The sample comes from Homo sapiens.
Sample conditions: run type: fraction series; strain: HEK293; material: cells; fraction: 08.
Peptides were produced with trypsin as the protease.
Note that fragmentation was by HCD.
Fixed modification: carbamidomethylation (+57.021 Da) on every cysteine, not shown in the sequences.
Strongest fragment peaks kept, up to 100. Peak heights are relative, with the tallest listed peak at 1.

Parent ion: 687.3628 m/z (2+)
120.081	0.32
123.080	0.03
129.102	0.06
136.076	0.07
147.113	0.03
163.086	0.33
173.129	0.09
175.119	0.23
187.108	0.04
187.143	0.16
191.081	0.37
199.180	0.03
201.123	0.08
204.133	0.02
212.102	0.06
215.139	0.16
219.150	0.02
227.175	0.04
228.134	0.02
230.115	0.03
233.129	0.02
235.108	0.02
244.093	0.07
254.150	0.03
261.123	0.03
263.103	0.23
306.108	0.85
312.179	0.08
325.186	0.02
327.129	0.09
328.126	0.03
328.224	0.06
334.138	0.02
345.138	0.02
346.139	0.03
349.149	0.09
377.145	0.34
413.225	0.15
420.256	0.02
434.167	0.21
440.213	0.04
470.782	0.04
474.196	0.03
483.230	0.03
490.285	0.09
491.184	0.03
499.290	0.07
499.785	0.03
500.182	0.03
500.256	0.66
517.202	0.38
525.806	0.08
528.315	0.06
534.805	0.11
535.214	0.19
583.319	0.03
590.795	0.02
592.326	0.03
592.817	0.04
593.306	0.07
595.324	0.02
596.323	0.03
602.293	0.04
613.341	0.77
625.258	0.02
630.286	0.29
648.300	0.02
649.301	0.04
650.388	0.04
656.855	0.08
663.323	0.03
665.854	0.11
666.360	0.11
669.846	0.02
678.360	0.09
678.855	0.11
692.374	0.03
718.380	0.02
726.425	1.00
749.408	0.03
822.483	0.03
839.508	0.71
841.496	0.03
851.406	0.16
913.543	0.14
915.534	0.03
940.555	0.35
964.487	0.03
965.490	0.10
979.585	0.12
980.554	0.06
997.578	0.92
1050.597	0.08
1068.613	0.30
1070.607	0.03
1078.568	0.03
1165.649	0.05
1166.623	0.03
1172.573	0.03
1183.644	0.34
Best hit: [Carbamyl]-FDAGTLLLSTHR
Est. probability: 99%
Modifications: carbamylation on the N-terminus
Formula: C60H96N18O19
Share of listed intensity explained: 79%
Protein: Vacuolar protein-sorting-associated protein 36 (VPS36, Q86VN1)
Position in protein: 35-46
Neutral mass: 1372.711 Da
Stretches of unproven order: none
Explained peaks: y1 +R (175.12); y2 +H (312.18); y3 +T (413.23); y4 +S (500.26); y5 +L (613.34); y6 +L (726.43); y7 +L (839.51); y7^2 (420.26); y8 +T (940.56); y8^2 (470.78); y9 +G (997.58); y9^2 (499.29); y10 +A (1068.61); y11 +D (1183.64); y11^2 (592.33); b1 +[Carbamyl]-F (191.08); b2 +D (306.11); b3 +A (377.15); b4 +G (434.17); b5 +T (535.21); b6 +L (648.30); y4-NH3 (483.23); y7-NH3 (822.48); y9-NH3 (980.55); y9-H2O^2 (490.29); y10-H2O (1050.60); y10-H2O^2 (525.81); y11-NH3 (1166.62); y11-H2O^2 (583.32); b5-H2O (517.20); b6-H2O (630.29); a1 (163.09); a3 (349.15); precursor-H2O^2 (678.36); internal LS-CO (173.13); internal TL-CO (187.14); internal LL-CO (199.18); internal LS (201.12); internal AGT-H2O (212.10); internal TL (215.14); internal LL (227.18); internal AGT (230.12); internal DAG (244.09); internal TLL (328.22); internal DAGT (345.14); imm(F) (120.08)